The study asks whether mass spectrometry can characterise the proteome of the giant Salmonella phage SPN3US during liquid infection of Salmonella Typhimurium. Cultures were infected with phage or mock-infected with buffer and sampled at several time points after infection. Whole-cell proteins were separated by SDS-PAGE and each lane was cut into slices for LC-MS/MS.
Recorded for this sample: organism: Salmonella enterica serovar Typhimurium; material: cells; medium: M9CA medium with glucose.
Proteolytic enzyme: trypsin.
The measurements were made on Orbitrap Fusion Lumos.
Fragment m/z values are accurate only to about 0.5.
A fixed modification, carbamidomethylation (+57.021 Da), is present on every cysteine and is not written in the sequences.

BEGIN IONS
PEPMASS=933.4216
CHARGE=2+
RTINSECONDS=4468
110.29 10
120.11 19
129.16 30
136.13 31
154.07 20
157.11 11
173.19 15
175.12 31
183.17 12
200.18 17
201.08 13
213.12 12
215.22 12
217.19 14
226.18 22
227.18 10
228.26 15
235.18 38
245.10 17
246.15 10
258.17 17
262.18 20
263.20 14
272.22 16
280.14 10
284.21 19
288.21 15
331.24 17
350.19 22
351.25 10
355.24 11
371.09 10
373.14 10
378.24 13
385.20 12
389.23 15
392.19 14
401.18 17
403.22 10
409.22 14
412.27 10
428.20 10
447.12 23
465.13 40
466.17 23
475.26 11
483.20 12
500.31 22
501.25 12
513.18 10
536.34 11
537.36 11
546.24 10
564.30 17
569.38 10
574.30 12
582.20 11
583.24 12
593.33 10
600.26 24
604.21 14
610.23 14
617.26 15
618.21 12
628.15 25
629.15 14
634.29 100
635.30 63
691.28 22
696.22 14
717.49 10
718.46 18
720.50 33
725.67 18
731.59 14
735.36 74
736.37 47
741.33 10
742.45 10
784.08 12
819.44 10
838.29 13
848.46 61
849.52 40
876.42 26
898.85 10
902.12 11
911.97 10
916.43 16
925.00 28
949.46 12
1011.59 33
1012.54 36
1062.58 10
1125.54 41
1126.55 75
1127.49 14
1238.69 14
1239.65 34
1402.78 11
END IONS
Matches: {"SM[Oxidation]DDYINYITPQFSR": 0.99}
Monoisotopic mass: 1864.8302 Da
Share of listed intensity explained: 38%
Backbone bonds with an ion: 13 of 14
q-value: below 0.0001
Observed mass: 1864.829 Da
Peak identities: 175.12 y1+, 262.18 y2+, 409.22 y3+, 537.36 y4+, 634.29 y5+, 735.36 y6+, 848.46 y7+, 1011.59 y8+, 1125.54 y9+, 1238.69 y10+, 235.18 b2+, 350.19 b3+, 465.13 b4+, 628.15 b5+, 741.33 b6+, 157.11 y1-H2O+, 245.10 y2-NH3+, 392.19 y3-NH3+, 617.26 y5-NH3+, 447.12 b4-H2O+, 610.23 b5-H2O+, 838.29 b7-NH3+, 600.26 a5+, 120.11 imm. F, 136.13 imm. Y, 849.52 y7+ isotope